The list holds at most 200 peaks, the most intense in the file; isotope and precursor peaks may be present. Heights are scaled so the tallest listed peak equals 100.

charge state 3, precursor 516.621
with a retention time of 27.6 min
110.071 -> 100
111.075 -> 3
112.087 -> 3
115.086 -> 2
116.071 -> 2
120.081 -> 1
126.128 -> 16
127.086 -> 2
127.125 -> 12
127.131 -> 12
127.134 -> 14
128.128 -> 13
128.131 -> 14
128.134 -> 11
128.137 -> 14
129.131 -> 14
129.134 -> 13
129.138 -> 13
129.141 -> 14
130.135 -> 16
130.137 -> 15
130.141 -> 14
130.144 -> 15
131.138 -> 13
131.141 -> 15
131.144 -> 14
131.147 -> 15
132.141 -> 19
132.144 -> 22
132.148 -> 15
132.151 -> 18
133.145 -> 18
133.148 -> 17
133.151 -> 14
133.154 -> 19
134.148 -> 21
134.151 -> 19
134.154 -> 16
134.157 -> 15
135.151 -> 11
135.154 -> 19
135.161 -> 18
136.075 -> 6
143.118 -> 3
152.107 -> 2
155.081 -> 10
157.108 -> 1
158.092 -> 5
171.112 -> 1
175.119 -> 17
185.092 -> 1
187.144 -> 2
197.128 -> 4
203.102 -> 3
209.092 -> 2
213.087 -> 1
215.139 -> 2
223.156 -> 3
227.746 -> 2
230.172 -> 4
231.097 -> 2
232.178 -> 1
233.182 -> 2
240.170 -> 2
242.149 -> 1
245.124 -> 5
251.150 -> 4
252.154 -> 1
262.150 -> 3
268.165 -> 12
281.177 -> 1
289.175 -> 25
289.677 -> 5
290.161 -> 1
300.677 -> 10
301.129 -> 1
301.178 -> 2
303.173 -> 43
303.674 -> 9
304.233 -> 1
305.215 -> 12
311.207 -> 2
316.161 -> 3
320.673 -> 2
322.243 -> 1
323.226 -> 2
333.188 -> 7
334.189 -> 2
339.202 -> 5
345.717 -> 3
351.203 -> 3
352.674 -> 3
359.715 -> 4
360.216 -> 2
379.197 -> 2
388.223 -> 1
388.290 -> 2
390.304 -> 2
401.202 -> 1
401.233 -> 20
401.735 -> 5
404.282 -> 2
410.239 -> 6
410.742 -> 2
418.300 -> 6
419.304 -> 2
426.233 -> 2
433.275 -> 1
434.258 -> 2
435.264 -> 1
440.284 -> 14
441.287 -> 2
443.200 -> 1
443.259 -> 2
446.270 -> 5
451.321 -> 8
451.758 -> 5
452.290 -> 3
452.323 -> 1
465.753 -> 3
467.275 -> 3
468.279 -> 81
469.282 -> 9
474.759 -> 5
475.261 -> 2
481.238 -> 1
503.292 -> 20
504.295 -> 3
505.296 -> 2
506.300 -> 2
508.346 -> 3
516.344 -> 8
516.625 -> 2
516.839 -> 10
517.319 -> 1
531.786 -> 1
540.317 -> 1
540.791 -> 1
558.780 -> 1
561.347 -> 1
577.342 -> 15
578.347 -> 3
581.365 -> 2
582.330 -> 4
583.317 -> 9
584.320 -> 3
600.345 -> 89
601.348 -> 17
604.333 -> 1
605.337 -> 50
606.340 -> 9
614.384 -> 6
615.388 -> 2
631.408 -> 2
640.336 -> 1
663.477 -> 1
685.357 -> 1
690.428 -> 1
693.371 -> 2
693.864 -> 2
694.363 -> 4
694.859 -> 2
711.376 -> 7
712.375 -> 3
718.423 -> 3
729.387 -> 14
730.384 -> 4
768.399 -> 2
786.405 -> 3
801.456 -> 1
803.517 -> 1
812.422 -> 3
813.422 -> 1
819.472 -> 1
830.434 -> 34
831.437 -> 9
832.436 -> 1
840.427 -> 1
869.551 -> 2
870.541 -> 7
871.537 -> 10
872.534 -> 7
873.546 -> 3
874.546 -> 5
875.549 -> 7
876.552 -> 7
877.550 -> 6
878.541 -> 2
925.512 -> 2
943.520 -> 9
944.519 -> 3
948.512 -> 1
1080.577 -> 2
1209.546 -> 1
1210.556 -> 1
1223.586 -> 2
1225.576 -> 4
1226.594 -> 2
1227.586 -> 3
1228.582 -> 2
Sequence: [TMTpro]-YHLTEPGLASR
ID confidence: 99%
Modifications: a TMTpro tag on the N-terminus; Monoisotopic mass: 1546.8428 Da; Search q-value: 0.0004; Neutral mass: 1546.841 Da
Peak labels: 110.07 [imm H], 111.08 [imm H isotope], 112.09 [imm R-NH3], 126.13 [reporter ion], 127.09 [int PG-CO], 127.13 [reporter ion], 127.13 [reporter ion], 127.13 [reporter ion], 128.13 [reporter ion], 128.13 [reporter ion], 128.13 [reporter ion], 128.14 [reporter ion], 129.13 [reporter ion], 129.13 [reporter ion], 129.14 [reporter ion], 129.14 [reporter ion], 130.14 [reporter ion], 130.14 [reporter ion], 130.14 [reporter ion], 130.14 [reporter ion], 131.14 [reporter ion], 131.14 [reporter ion], 131.14 [reporter ion], 131.15 [reporter ion], 132.14 [reporter ion], 132.14 [reporter ion], 132.15 [reporter ion], 132.15 [reporter ion], 133.15 [reporter ion], 133.15 [reporter ion], 133.15 [reporter ion], 133.15 [reporter ion], 134.15 [reporter ion], 134.15 [reporter ion], 134.15 [reporter ion], 134.16 [reporter ion], 135.15 [reporter ion], 135.15 [reporter ion], 135.16 [reporter ion], 136.08 [imm Y], 143.12 [int GL-CO], 155.08 [int PG], 157.11 [y1-H2O], 158.09 [y1-NH3], 171.11 [int GL], 175.12 [y1], 187.14 [int LT-CO], 197.13 [int LT-H2O], 203.10 [int TE-CO], 213.09 [int TE-H2O], 215.14 [int LT], 223.16 [int HL-CO], 231.10 [int TE], 242.15 [int GLA], 245.12 [y2-NH3], 251.15 [int HL], 252.15 [int HL isotope], 262.15 [y2], 268.17 [int PGL], 300.68 [y6(2+)], 301.18 [y6(2+) isotope], 303.17 [b2(2+)], 303.67 [b2(2+) isotope], 305.22 [whole tag], 316.16 [y3-NH3], 333.19 [y3], 334.19 [y3 isotope], 339.20 [int PGLA], 359.72 [b3(2+)], 360.22 [b3(2+) isotope], 401.23 [b4-H2O(2+)], 401.74 [b4-H2O(2+) isotope], 410.24 [b4(2+)], 410.74 [b4(2+) isotope], 426.23 [int PGLAS], 440.28 [a1], 441.29 [a1 isotope], 446.27 [y4], 465.75 [b5-H2O(2+)], 468.28 [b1], 469.28 [b1 isotope], 474.76 [b5(2+)], 475.26 [b5(2+) isotope], 481.24 [int HLTE], 503.29 [y5], 504.30 [y5 isotope], 505.30 [y5 2nd isotope], 516.63 [prec(3+)], 531.79 [y10-H2O(2+)], 540.79 [y10(2+)], 577.34 [a2], 578.35 [a2 isotope], 582.33 [y6-H2O], 583.32 [y6-NH3], 584.32 [y6-NH3 isotope], 600.35 [y6], 601.35 [y6 isotope], 605.34 [b2], 606.34 [b2 isotope], 690.43 [a3], 711.38 [y7-H2O], 712.38 [y7-H2O isotope], 718.42 [b3], 729.39 [y7], 730.38 [y7 isotope], 801.46 [b4-H2O], 812.42 [y8-H2O], 813.42 [y8-H2O isotope], 819.47 [b4], 830.43 [y8], 831.44 [y8 isotope], 832.44 [y8 2nd isotope], 925.51 [y9-H2O], 943.52 [y9], 944.52 [y9 isotope], 948.51 [b5], 1080.58 [y10]

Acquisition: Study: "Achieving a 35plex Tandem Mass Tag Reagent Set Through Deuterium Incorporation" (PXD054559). Derived from Homo sapiens. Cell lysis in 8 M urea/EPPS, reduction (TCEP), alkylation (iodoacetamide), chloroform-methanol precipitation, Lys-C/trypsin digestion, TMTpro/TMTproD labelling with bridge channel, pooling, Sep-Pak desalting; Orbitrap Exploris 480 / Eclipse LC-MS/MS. Recorded for this sample: material: cells. The peptides come from proteins digested with trypsin. Fragmentation: HCD.